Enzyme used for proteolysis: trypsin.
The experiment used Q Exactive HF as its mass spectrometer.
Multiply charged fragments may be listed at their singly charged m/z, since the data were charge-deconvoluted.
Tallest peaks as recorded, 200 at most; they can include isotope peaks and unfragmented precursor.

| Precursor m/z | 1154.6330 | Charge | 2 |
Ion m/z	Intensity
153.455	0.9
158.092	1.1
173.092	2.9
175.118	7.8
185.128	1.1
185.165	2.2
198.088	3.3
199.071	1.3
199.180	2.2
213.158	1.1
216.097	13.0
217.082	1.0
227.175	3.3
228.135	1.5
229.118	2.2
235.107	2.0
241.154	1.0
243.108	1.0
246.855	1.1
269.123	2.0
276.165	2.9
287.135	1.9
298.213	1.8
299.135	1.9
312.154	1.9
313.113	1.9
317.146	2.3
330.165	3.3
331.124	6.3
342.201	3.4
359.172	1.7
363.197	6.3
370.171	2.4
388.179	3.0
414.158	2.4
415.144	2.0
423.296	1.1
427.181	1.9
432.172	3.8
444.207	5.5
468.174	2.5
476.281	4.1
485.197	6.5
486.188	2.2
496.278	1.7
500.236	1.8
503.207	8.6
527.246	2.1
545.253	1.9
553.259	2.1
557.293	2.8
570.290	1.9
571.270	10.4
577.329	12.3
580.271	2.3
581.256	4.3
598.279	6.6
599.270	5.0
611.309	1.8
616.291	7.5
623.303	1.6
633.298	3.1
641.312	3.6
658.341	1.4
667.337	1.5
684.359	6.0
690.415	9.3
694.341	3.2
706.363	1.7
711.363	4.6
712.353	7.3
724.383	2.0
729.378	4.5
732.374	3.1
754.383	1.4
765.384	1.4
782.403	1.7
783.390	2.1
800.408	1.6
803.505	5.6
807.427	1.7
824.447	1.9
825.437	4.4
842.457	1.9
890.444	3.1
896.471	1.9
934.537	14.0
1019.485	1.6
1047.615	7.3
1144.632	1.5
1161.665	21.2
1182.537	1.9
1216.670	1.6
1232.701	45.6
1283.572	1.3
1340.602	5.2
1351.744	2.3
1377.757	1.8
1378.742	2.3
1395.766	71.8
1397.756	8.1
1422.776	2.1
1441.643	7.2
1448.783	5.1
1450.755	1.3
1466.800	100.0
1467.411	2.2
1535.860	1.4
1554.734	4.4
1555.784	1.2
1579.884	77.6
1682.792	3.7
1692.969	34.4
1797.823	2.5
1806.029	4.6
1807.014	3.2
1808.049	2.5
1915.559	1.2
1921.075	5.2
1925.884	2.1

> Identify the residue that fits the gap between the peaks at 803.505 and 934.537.
The distance between the peaks is 131.032, which fits the residue mass of methionine (M), 131.040.

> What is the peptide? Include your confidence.
ATNTDLLLAYANLMLLTLSTR, 0.99

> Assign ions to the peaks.
158.09 (y1-NH3+), 173.09 (b2+), 175.12 (y1+), 185.13 (internal LA), 198.09 (internal TN-H2O), 199.07 (internal TD-H2O), 199.18 (internal LL-CO), 216.10 (internal TN), 217.08 (internal TD), 227.18 (internal LL), 228.14 (internal NL), 229.12 (internal DL), 235.11 (internal AY), 269.12 (b3-H2O+), 276.17 (y2+), 287.14 (b3+), 298.21 (internal LLA), 299.14 (internal TNT-H2O), 312.15 (internal TDL-H2O), 313.11 (internal NTD-H2O), 317.15 (internal TNT), 330.17 (internal TDL), 331.12 (internal NTD), 342.20 (internal DLL), 359.17 (internal NLM), 363.20 (y3+), 370.17 (b4-H2O+), 388.18 (b4+), 432.17 (internal TNTD), 444.21 (internal NTDL), 476.28 (y4+), 485.20 (b5-H2O+), 486.19 (b5-NH3+), 503.21 (b5+), 577.33 (y5+), 598.28 (b6-H2O+), 599.27 (b6-NH3+), 616.29 (b6+), 690.42 (y6+), 711.36 (b7-H2O+), 712.35 (b7-NH3+), 729.38 (b7+), 803.51 (y7+), 824.45 (b8-H2O+), 825.44 (b8-NH3+), 842.46 (b8+), 896.47 (b9-NH3+), 934.54 (y8+), 1047.62 (y9+), 1144.63 (y10-NH3+), 1161.67 (y10+), 1232.70 (y11+), 1377.76 (y12-H2O+), 1378.74 (y12-NH3+), 1395.77 (y12+), 1448.78 (y13-H2O+), 1466.80 (y13+), 1579.88 (y14+), 1692.97 (y15+), 1921.08 (y17+)

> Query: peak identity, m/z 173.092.
At m/z 173.092 the ion is b2+, which denotes the first 2 residues (AT), charge 1+.

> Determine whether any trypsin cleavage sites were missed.
No missed cleavages.

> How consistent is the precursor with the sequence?
theoretical_mz=1154.6327; error=+0.3 ppm.